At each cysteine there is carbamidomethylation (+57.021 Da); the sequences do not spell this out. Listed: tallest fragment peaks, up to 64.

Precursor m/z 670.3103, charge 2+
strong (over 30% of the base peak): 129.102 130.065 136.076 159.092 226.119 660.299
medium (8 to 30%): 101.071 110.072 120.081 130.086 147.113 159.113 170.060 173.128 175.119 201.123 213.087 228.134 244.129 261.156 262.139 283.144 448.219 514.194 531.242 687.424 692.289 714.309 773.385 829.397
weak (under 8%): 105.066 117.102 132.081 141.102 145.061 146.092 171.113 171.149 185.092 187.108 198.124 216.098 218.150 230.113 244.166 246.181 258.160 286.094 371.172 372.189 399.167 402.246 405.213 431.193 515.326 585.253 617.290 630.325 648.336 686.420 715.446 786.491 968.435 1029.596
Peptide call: unidentified

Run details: Digest: trypsin. Instrument | Q Exactive HF-X.